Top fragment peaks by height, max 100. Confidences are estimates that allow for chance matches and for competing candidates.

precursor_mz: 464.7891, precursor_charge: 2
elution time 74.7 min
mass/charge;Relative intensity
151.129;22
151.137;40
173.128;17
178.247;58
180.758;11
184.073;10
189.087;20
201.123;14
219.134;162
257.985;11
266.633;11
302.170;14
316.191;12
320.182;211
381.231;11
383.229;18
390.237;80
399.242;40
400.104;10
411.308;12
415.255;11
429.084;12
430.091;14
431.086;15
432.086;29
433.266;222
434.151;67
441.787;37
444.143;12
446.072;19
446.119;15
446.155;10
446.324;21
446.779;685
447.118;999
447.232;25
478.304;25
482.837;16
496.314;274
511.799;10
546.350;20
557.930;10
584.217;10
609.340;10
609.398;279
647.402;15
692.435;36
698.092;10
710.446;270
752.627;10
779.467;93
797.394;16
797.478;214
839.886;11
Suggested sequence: LPATILTSL (99%)
Mods: none; Calculated monoisotopic mass: 927.5641 Da; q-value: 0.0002; Protein's organism: Homo sapiens; Stretches of unproven order: L1-A3
Identified fragments: 609.398 (b6), 496.314 (b5), 710.446 (b7), 433.266 (y4), 797.478 (b8), 320.182 (y3), 219.134 (y2), 779.467 (b8-H2O), 692.435 (b7-H2O), 478.304 (b5-H2O), 189.087 (TS internal), 546.350 (y5), 383.229 (b4), 647.402 (y6), 302.170 (y3-H2O), 201.123 (y2-H2O), 415.255 (y4-H2O)

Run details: The biological source of the sample is Homo sapiens. Sample conditions: material: CD34-enriched hematopoietic progenitor cells from mobilized blood; clinical group: benign (no hematological malignancy); extract: HLA class I peptides (W6/32 immunoaffinity); method: nano-LC-MS/MS, Orbitrap Fusion Lumos, CID, positive. The samples were not digested with a protease. Fragmentation | CID.